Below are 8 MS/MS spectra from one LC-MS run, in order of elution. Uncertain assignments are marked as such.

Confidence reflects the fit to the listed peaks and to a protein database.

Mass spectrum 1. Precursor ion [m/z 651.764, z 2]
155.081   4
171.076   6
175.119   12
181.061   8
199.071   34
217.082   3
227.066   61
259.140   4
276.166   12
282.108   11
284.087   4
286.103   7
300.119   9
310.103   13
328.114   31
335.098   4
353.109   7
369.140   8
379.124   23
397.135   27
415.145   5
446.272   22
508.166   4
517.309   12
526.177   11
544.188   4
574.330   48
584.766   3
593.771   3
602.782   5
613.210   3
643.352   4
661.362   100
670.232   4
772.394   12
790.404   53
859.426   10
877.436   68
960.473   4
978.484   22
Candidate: [Acetyl]-S[Phospho]DTSESGAGLTR
Probability correct: 98%
Fragment ions:
| m/z | ion |
|---|---|
| 661.362 | y7 |
| 877.436 | y9 |
| 227.066 | b2-H3PO4 |
| 790.404 | y8 |
| 574.330 | y6 |
| 199.071 | int. DT-H2O |
| 328.114 | b3-H3PO4 |
| 446.272 | y4 |
| 978.484 | y10 |
| 517.309 | y5 |
| 276.166 | y2 |
| 175.119 | y1 |
| 772.394 | y8-H2O |
| 859.426 | y9-H2O |
| 415.145 | b4-H3PO4 |
| 544.188 | b5-H3PO4 |
| 643.352 | y7-H2O |
| 259.140 | y2-NH3 |
| 960.473 | y10-H2O |
| 217.082 | int. DT |

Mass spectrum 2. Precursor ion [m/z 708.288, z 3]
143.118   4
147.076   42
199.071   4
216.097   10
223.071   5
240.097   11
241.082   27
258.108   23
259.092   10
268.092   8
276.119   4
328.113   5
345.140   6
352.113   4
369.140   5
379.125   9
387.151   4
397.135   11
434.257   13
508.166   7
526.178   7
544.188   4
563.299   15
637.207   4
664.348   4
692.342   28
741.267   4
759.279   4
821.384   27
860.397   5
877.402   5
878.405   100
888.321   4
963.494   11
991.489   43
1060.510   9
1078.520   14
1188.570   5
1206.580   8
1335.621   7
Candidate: [TMTpro]-EEEEGISQES[Phospho]SEEEQ
Probability correct: 55%
Alternative assignments: [TMTpro]-EEEEGISQESS[Phospho]EEEQ [40%]
The peaks do not settle the modification site.
Fragment ions under the best match:
| m/z | ion |
|---|---|
| 878.405 | b5 |
| 991.489 | b6 |
| 147.076 | y1 |
| 692.342 | b3 |
| 821.384 | b4 |
| 258.108 | y2-H2O |
| 563.299 | b2 |
| 1078.520 | b7 |
| 434.257 | b1 |
| 963.494 | a6 |
| 259.092 | y2-NH3 |
| 216.097 | int. SQ |
| 1060.510 | b7-H2O |
| 1206.580 | b8 |
| 1335.621 | b9 |
| 345.140 | int. SQE |
| 860.397 | b5-H2O |
| 1188.570 | b8-H2O |
| 387.151 | y3-H2O |
| 664.348 | a3 |
| 276.119 | y2 |

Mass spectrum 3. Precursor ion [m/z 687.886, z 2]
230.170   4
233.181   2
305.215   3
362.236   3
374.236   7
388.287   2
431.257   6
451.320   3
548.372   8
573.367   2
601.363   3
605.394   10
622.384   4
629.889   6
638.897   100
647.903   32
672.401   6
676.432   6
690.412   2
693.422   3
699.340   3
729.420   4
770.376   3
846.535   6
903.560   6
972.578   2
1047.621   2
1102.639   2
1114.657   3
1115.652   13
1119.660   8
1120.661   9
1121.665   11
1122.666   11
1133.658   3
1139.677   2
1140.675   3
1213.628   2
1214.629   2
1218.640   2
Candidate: [TMTpro]-GS[Phospho]GLAGPK[TMTpro]
Probability correct: 99%
Fragment ions:
| m/z | ion |
|---|---|
| 638.897 | precursor-H3PO4++ |
| 605.394 | y3 |
| 548.372 | y2 |
| 676.432 | y4 |
| 431.257 | b2-H3PO4 |
| 672.401 | b5-H3PO4 |
| 846.535 | y6 |
| 729.420 | b6-H3PO4 |
| 451.320 | y1 |
| 601.363 | b4-H3PO4 |
| 305.215 | tag ion |
| 770.376 | b5 |
| 362.236 | b1 |
| 699.340 | b4 |

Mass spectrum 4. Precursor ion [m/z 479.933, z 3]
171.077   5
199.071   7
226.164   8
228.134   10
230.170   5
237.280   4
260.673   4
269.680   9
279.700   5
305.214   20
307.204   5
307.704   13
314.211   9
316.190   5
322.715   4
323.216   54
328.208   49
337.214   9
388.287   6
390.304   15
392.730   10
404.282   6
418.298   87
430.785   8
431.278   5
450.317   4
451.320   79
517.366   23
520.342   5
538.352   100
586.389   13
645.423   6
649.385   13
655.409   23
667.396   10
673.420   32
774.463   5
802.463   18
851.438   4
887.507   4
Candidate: [TMTpro]-LVS[Phospho]SESK[TMTpro]
Probability correct: 65%
Alternative assignments: [TMTpro]-LVSS[Phospho]ESK[TMTpro] [35%]
The peaks do not settle the modification site.
Fragment ions under the best match:
| m/z | ion |
|---|---|
| 538.352 | y2 |
| 418.298 | b1 |
| 451.320 | y1 |
| 673.420 | b4-H3PO4 |
| 517.366 | b2 |
| 305.214 | tag ion |
| 802.463 | b5-H3PO4 |
| 390.304 | a1 |
| 649.385 | y3-H2O |
| 586.389 | b3-H3PO4 |
| 667.396 | y3 |
| 269.680 | y2++ |
| 226.164 | y1++ |
| 520.342 | y2-H2O |
| 260.673 | y2-H2O++ |

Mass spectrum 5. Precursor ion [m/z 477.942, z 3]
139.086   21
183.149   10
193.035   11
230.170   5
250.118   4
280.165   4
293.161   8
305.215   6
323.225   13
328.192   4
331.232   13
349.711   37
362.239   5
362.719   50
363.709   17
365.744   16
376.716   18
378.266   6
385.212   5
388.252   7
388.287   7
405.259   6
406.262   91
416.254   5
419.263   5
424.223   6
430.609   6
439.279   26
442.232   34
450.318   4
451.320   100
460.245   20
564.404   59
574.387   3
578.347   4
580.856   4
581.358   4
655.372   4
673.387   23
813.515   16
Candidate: [TMTpro]-TPTS[Phospho]PLK[TMTpro]
Probability correct: 85%
Alternative assignments: [TMTpro]-TPT[Phospho]SPLK[TMTpro] [5%]; [TMTpro]-TPT[Phospho]SPIK[TMTpro] [5%]
Fragment ions under the best match:
| m/z | ion |
|---|---|
| 451.320 | y1 |
| 406.262 | b1 |
| 564.404 | y2 |
| 673.387 | b4-H3PO4 |
| 365.744 | y4-H3PO4++ |
| 331.232 | y3++ |
| 378.266 | a1 |
| 305.215 | tag ion |

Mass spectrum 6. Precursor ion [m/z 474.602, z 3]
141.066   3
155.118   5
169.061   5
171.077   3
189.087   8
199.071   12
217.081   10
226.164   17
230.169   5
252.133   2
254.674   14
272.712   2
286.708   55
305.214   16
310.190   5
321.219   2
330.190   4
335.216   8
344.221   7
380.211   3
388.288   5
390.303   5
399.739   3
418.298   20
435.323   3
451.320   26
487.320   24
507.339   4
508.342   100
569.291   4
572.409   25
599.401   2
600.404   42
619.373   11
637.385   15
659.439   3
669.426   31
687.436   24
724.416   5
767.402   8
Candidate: [TMTpro]-LS[Phospho]LSEGK[TMTpro]
Probability correct: 99%
Fragment ions:
| m/z | ion |
|---|---|
| 508.342 | y2 |
| 600.404 | b3-H3PO4 |
| 451.320 | y1 |
| 487.320 | b2-H3PO4 |
| 687.436 | b4-H3PO4 |
| 418.298 | b1 |
| 226.164 | y1++ |
| 305.214 | tag ion |
| 637.385 | y3 |
| 254.674 | y2++ |
| 199.071 | int. SE-H2O |
| 619.373 | y3-H2O |
| 217.081 | int. SE |
| 189.087 | int. SE-CO |
| 767.402 | b4-H2O |
| 390.303 | a1 |
| 724.416 | y4 |
| 310.190 | y3-H2O++ |

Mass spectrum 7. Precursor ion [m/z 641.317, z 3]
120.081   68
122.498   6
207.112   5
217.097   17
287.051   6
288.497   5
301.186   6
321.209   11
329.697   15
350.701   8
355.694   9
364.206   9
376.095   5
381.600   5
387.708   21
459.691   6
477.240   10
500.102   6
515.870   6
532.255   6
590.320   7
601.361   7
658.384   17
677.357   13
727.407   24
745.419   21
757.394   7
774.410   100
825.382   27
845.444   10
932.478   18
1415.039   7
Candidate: [TMTpro]-LS[Phospho]NGSFSAPSLTNSR
Probability correct: 99%
Fragment ions:
| m/z | ion |
|---|---|
| 774.410 | y7 |
| 120.081 | imm. F |
| 825.382 | b5-H2O |
| 745.419 | b5-H3PO4 |
| 387.708 | y7++ |
| 932.478 | y9 |
| 658.384 | b4-H3PO4 |
| 677.357 | y6 |
| 477.240 | y4 |
| 845.444 | y8 |
| 590.320 | y5 |
| 601.361 | b3-H3PO4 |

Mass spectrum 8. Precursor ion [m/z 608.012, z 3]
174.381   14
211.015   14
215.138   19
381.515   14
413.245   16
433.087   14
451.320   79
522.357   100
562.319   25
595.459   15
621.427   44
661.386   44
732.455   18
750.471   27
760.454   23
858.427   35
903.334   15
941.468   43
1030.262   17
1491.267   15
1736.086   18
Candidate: [TMTpro]-TSS[Phospho]VVTLEVAK[TMTpro]
Probability correct: 50%
Alternative assignments: [TMTpro]-TS[Phospho]SVVTLEVAK[TMTpro] [35%]; [TMTpro]-T[Phospho]SSVVTLEVAK[TMTpro] [15%]
The peaks do not settle the modification site.
Fragment ions under the best match:
| m/z | ion |
|---|---|
| 522.357 | y2 |
| 451.320 | y1 |
| 661.386 | b4-H3PO4 |
| 621.427 | y3 |
| 941.468 | b6-H2O |
| 858.427 | b5 |
| 750.471 | y4 |
| 562.319 | b3-H3PO4 |
| 760.454 | b5-H3PO4 |
| 215.138 | int. TL |
| 732.455 | y4-H2O |

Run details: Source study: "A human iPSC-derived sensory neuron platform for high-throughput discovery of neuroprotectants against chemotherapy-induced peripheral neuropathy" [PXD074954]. Sample origin: Homo sapiens. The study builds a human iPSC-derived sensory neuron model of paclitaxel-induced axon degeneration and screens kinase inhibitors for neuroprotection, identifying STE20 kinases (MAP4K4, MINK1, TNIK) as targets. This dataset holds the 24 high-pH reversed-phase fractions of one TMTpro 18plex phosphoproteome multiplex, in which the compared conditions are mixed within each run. Conditions of this sample: run type: fraction series; extract: Fe-NTA phosphopeptide enrichment; fraction: 1. The digestion used trypsin. Run on Orbitrap Ascend, fragmented with HCD.